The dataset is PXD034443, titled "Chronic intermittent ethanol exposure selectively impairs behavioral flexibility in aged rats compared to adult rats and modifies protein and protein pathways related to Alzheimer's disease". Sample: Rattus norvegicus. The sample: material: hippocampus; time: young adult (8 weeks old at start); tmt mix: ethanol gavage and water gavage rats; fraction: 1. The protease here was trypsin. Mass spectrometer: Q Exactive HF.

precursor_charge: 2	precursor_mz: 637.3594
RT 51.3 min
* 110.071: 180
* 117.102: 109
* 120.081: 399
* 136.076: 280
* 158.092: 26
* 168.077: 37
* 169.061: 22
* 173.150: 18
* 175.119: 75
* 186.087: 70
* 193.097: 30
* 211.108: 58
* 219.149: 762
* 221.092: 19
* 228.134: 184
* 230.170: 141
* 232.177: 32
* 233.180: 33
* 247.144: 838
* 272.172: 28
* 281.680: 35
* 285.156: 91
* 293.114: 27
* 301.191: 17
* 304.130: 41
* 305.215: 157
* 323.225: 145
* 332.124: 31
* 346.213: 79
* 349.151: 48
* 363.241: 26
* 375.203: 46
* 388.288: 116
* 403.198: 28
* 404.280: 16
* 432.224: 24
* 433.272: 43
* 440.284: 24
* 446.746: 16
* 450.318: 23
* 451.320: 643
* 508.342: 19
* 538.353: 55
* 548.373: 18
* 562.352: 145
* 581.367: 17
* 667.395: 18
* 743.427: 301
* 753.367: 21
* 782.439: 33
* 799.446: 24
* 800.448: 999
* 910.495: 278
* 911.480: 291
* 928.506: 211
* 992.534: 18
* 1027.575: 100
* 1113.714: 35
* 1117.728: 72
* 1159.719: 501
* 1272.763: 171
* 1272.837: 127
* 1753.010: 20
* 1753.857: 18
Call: VFVQGYEK[+304.2071]
Reliability: almost certain, 99%
Modifications: a TMTpro tag on K8 | Precursor mass error: +0.3 ppm | Cleavages seen: 5 of 7 | Neutral mass: 1272.704 Da | Residues the ladder does not order: V1-F2, Y6-E7
Marked peaks: imm(F) 120.081 | imm(Y) 136.076 | int. QG-CO 158.092 | int. QG 186.087 | int. GY-CO 193.097 | a2 219.149 | int. GY 221.092 | int. VQ 228.134 | b2 247.144 | int. VQG 285.156 | int. YE 293.114 | intact tag 305.215 | b3 346.213 | int. QGY 349.151 | int. FVQ 375.203 | int. FVQG 432.224 | y1 451.320 | y2-H2O 562.352 | y3 743.427 | y4-H2O 782.439 | y4 800.448 | y5-H2O 910.495 | y5-NH3 911.480 | y5 928.506 | y6 1027.575